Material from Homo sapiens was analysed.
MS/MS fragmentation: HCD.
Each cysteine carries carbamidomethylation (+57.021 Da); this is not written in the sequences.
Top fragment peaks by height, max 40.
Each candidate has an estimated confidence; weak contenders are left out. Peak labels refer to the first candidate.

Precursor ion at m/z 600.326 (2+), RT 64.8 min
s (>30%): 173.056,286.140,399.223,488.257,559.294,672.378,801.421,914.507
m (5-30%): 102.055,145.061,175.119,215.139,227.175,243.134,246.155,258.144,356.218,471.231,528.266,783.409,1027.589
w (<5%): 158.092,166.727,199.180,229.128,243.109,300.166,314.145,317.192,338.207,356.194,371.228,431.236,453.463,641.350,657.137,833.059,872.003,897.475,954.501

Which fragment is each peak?
175.119 (y1 +R), 246.155 (y2 +A), 317.192 (y3 +A), 431.236 (y4 +N), 488.257 (y5 +G), 559.294 (y6 +A), 672.378 (y7 +L), 801.421 (y8 +E), 914.507 (y9 +L), 1027.589 (y10 +I), 173.056 (b1 +[Carbamyl]-E), 286.140 (b2 +I), 399.223 (b3 +L), 528.266 (b4 +E), 641.350 (b5 +L), 158.092 (y1-NH3), 229.128 (y2-NH3), 300.166 (y3-NH3), 471.231 (y5-NH3), 783.409 (y8-H2O), 897.475 (y9-NH3), 145.061 (a1), 258.144 (a2), 371.228 (a3), 199.180 (internal-IL-CO), 215.139 (internal-LE-CO), 227.175 (internal-IL), 243.109 (internal-AGN), 243.134 (internal-LE), 314.145 (internal-AGNA), 338.207 (internal-ILE-H2O), 356.194 (internal-LAGN), 356.218 (internal-ILE), 102.055 (Imm-E)

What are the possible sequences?
1) [Carbamyl]-EILELAGNAAR | 0.99

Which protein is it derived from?
Histone H2A type 1-B/E (H2AC4, P04908), residues 62 to 72 (other genes whose proteins hold it: 13).

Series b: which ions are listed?
b1, b2, b3, b4 and b5.